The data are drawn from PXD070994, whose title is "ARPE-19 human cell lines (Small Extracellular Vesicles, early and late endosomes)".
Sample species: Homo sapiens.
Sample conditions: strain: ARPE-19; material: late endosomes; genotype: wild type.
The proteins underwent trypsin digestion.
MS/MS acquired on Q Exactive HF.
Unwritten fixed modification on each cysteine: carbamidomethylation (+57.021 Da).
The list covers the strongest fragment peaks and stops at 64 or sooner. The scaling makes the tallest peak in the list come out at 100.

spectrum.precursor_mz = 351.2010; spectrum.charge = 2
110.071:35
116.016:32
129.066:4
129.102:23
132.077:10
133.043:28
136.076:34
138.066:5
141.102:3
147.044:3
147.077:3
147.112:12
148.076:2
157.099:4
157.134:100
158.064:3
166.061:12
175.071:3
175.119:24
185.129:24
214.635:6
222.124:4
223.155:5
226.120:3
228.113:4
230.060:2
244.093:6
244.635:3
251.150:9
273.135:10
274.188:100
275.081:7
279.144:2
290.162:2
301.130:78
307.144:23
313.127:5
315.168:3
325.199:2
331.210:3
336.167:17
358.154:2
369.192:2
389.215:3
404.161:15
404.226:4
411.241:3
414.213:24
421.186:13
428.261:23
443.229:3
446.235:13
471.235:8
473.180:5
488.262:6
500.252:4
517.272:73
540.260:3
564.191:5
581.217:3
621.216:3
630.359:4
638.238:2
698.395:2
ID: ALAGDVR
Probability: 99%
Elemental formula: C29H52N10O10; Calculated monoisotopic mass: 700.3868 Da; Intensity explained: 40%; Bond coverage: 6 of 6; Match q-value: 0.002; Source protein: Sulfhydryl oxidase 2 (QSOX2, Q6ZRP7); Species: Homo sapiens; Precursor neutral mass: 700.387 Da; Order not shown by the fragments: none
Fragment annotation:
| m/z | ion |
|---|---|
| 157.134 | a2 |
| 175.119 | y1 |
| 185.129 | b2 |
| 244.093 | AGD internal |
| 274.188 | y2 |
| 389.215 | y3 |
| 446.235 | y4 |
| 500.252 | y5-NH3 |
| 517.272 | y5 |
| 630.359 | y6 |
Likely co-fragmented peptide: YHLGCNCK (3+, m/z 351.15): y1 147.112, b2 301.130, y2 307.144, b3 414.213, y3 421.186, b4 471.235, y4 581.217, y5 638.238